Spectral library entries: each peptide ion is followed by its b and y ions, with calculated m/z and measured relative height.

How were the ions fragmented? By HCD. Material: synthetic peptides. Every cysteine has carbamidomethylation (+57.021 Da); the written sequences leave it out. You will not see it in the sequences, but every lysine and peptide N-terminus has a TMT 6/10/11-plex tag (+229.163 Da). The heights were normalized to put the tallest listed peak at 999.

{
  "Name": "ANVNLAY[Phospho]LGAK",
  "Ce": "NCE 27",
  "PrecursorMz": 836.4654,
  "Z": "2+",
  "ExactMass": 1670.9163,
  "peaks": [[301.21, 569, "b1"], [376.28, 959, "y1"], [415.25, 539, "b2"], [447.31, 300, "y2"], [504.33, 819, "y3"], [514.32, 999, "b3"], [617.42, 569, "y4"], [628.36, 609, "b4"], [741.45, 659, "b5"], [812.48, 519, "b6"], [860.45, 609, "y5"], [931.49, 739, "y6"], [1044.57, 390, "y7"], [1055.51, 300, "b7"], [1158.61, 709, "y8"], [1168.60, 350, "b8"], [1225.62, 180, "b9"], [1257.68, 240, "y9"], [1371.72, 220, "y10"]]
}

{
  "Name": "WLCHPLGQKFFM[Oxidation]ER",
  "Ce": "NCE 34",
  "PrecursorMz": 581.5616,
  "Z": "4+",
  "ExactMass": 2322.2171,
  "peaks": [[175.12, 184, "y1"], [304.16, 20, "y2"], [413.72, 408, "b4²⁺"], [416.25, 163, "b1"], [462.24, 61, "b5²⁺"], [499.94, 550, "y10³⁺"], [518.78, 82, "b6²⁺"], [526.97, 41, "b9³⁺"], [529.33, 408, "b2"], [545.63, 41, "y11³⁺"], [547.29, 41, "b7²⁺"], [551.80, 82, "y6²⁺"], [575.99, 82, "b10³⁺"], [598.27, 20, "y4"], [611.32, 20, "b8²⁺"], [615.83, 61, "y7²⁺"], [625.02, 41, "b11³⁺"], [644.34, 714, "y8²⁺"], [689.36, 999, "b3"], [700.88, 326, "y9²⁺"], [717.04, 20, "b13³⁺"], [745.33, 20, "y5"], [749.41, 816, "y10²⁺"], [826.42, 449, "b4"]]
}

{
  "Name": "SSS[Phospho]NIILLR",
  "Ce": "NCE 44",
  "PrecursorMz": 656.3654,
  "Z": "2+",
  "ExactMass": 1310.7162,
  "peaks": [[175.12, 999, "y1"], [288.20, 160, "y2"], [317.20, 220, "b1"], [401.29, 160, "y3"], [404.23, 90, "b2"], [514.37, 140, "y4"], [627.46, 50, "y5"], [685.28, 50, "b4"], [741.50, 80, "y6"], [798.36, 90, "b5"], [911.44, 30, "b6"]]
}

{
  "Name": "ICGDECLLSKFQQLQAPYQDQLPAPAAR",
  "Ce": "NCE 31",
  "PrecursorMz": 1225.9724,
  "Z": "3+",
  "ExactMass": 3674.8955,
  "peaks": [[343.25, 200, "b1"], [414.25, 200, "y4"], [582.34, 799, "y6"], [675.33, 400, "b4"], [817.94, 200, "b10²⁺"], [823.48, 599, "y8"], [891.47, 200, "b11²⁺"], [955.50, 400, "b12²⁺"], [1019.53, 599, "b13²⁺"], [1076.07, 599, "b14²⁺"], [1140.10, 799, "b15²⁺"], [1175.62, 999, "b16²⁺"], [1326.68, 999, "y12"], [1397.72, 400, "y13"], [1427.22, 200, "b20²⁺"]]
}

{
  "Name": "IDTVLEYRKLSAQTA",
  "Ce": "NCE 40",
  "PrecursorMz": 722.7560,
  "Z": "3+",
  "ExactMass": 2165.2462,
  "peaks": [[191.10, 300, "y2"], [319.16, 40, "y3"], [343.25, 450, "b1"], [458.28, 999, "b2"], [474.29, 20, "y7²⁺"], [552.34, 20, "y8²⁺"], [559.33, 539, "b3"], [610.35, 50, "b8²⁺"], [633.87, 460, "y9²⁺"], [658.40, 609, "b4"], [754.94, 40, "y11²⁺"], [771.48, 320, "b5"], [788.98, 30, "b9²⁺"], [804.47, 30, "y12²⁺"], [854.99, 200, "y13²⁺"], [889.03, 30, "b11²⁺"], [900.52, 290, "b6"], [912.51, 110, "y14²⁺"], [924.55, 40, "b12²⁺"], [947.57, 80, "y7"], [988.58, 30, "b13²⁺"], [1063.59, 40, "b7"], [1103.67, 30, "y8"], [1219.69, 40, "b8"], [1266.74, 30, "y9"], [1395.78, 20, "y10"], [1508.86, 20, "y11"]]
}

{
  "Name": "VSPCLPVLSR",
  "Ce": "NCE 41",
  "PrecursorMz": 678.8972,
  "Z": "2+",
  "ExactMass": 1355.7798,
  "peaks": [[175.12, 639, "y1"], [262.15, 170, "y2"], [329.24, 839, "b1"], [375.24, 110, "y3"], [416.27, 649, "b2"], [474.30, 20, "y4"], [571.36, 490, "y5"], [673.35, 709, "b4"], [684.44, 160, "y6"], [786.44, 999, "b5"], [844.47, 160, "y7"], [883.49, 60, "b6"], [941.52, 729, "y8"], [982.56, 210, "b7"], [1028.56, 899, "y9"], [1095.64, 50, "b8"], [1182.68, 140, "b9"]]
}

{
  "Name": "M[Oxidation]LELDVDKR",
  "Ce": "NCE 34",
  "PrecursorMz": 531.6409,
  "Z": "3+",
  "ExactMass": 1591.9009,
  "peaks": [[175.12, 40, "y1"], [266.69, 999, "y2²⁺"], [324.21, 20, "y3²⁺"], [373.74, 410, "y4²⁺"], [377.21, 10, "b1"], [487.80, 60, "y6²⁺"], [608.86, 20, "y8²⁺"], [619.33, 20, "b3"], [847.44, 40, "b5"], [1061.54, 20, "b7"]]
}

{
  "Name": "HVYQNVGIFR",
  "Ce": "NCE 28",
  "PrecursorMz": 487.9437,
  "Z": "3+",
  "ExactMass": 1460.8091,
  "peaks": [[175.12, 80, "y1"], [184.12, 30, "b1²⁺"], [233.65, 40, "b2²⁺"], [296.18, 20, "y5²⁺"], [315.18, 110, "b3²⁺"], [322.19, 100, "y2"], [367.23, 410, "b1"], [379.21, 410, "b4²⁺"], [435.27, 50, "y3"], [436.23, 589, "b5²⁺"], [466.30, 589, "b2"], [485.77, 110, "b6²⁺"], [492.29, 999, "y4"], [514.28, 20, "b7²⁺"], [591.36, 210, "y5"], [629.36, 360, "b3"], [705.40, 420, "y6"], [757.42, 100, "b4"], [833.46, 160, "y7"], [871.46, 120, "b5"], [996.53, 30, "y8"]]
}

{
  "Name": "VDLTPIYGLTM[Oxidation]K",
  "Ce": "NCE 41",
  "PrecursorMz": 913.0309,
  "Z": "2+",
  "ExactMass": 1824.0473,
  "peaks": [[329.24, 180, "b1"], [376.28, 190, "y1"], [444.27, 999, "b2"], [523.31, 20, "y2"], [557.35, 350, "b3"], [624.36, 20, "y3"], [658.40, 380, "b4"], [737.44, 40, "y4"], [755.45, 40, "b5"], [794.46, 10, "y5"], [868.53, 90, "b6"], [1031.60, 40, "b7"], [1088.62, 60, "b8"], [1201.70, 20, "b9"]]
}

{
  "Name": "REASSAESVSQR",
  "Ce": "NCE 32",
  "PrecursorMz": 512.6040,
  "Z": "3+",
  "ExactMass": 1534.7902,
  "peaks": [[175.12, 812, "y1"], [293.68, 125, "b3²⁺"], [303.18, 187, "y2"], [337.20, 187, "b4²⁺"], [380.71, 250, "b5²⁺"], [390.21, 500, "y3"], [416.23, 125, "b6²⁺"], [480.75, 874, "b7²⁺"], [489.28, 312, "y4"], [524.27, 999, "b8²⁺"], [573.80, 562, "b9²⁺"], [576.31, 874, "y5"], [617.32, 312, "b10²⁺"], [681.35, 312, "b11²⁺"], [705.35, 624, "y6"], [776.39, 187, "y7"], [863.42, 250, "y8"], [1021.49, 125, "y10"], [1047.53, 187, "b8"]]
}

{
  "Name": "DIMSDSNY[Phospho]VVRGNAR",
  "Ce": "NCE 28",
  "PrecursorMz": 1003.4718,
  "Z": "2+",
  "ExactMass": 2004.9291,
  "peaks": [[175.12, 150, "y1"], [246.16, 60, "y2"], [345.20, 440, "b1"], [360.20, 20, "y3"], [417.22, 190, "y4"], [458.28, 190, "b2"], [573.32, 50, "y5"], [589.32, 210, "b3"], [608.29, 60, "y10²⁺"], [672.39, 40, "y6"], [676.35, 70, "b4"], [771.46, 60, "y7"], [774.83, 60, "y13²⁺"], [791.38, 999, "b5"], [795.37, 30, "b11²⁺"], [831.38, 719, "y14²⁺"], [878.41, 30, "b6"], [916.42, 70, "b14²⁺"], [1014.49, 30, "y8"], [1215.56, 360, "y10"], [1235.49, 20, "b8"], [1417.62, 40, "y12"], [1661.75, 30, "y14"]]
}

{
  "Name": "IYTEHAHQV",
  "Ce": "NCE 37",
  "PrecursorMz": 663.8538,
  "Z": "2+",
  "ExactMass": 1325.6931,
  "peaks": [[246.14, 130, "y2"], [343.25, 230, "b1"], [383.20, 370, "y3"], [437.24, 719, "b5²⁺"], [454.24, 50, "y4"], [472.76, 300, "b6²⁺"], [506.32, 180, "b2"], [541.29, 320, "b7²⁺"], [591.30, 110, "y5"], [605.31, 270, "b8²⁺"], [607.37, 190, "b3"], [736.41, 999, "b4"], [873.47, 909, "b5"], [944.50, 799, "b6"], [984.45, 30, "y8"]]
}